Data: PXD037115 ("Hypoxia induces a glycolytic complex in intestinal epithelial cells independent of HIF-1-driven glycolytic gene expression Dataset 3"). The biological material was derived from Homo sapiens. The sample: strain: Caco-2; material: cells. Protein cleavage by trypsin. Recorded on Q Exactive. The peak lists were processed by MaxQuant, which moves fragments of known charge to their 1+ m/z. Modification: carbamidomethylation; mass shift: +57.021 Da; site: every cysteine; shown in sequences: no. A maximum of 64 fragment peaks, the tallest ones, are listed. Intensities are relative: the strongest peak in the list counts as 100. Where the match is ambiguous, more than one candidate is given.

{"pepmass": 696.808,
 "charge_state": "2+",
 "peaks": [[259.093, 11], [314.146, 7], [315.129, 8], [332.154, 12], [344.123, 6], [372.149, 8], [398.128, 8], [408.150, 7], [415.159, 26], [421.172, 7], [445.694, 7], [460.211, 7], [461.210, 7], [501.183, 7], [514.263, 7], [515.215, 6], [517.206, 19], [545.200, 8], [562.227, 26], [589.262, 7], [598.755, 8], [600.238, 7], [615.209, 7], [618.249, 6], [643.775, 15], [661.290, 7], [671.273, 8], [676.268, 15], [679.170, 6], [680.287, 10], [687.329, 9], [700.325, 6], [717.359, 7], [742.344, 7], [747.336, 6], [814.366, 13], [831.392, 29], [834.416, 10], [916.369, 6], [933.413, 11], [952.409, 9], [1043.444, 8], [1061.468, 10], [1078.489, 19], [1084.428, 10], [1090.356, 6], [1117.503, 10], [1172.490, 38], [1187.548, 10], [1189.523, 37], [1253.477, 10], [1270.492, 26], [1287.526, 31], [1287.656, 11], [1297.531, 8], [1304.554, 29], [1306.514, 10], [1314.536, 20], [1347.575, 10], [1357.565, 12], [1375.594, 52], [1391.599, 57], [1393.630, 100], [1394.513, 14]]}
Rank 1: ADNNFNKEQQNA
Confidence in the match: 0.99
Mods: none
Molecular formula: C56H85N19O23
Cleavages seen: 8 of 11
Measured neutral mass: 1391.601 Da
Cleavage: one end was not made by the enzyme
Fragment assignments: 314.146 [y(3)-H2O], 315.129 [y(3)-NH3], 332.154 [y(3)], 344.123 [int. DNN], 398.128 [b(4)-NH3], 415.159 [b(4)], 460.211 [y(4)], 514.263 [int. KEQQ], 545.200 [b(5)-NH3], 562.227 [b(5)], 589.262 [y(5)], 643.775 [b(11)-NH3++], 661.290 [y(11)++], 676.268 [b(6)], 700.325 [y(6)-NH3], 717.359 [y(6)], 814.366 [y(7)-NH3], 831.392 [y(7)], 916.369 [b(8)-NH3], 933.413 [b(8)], 1043.444 [b(9)-H2O], 1061.468 [b(9)], 1172.490 [b(10)-NH3], 1189.523 [b(10)], 1304.554 [y(11)-NH3]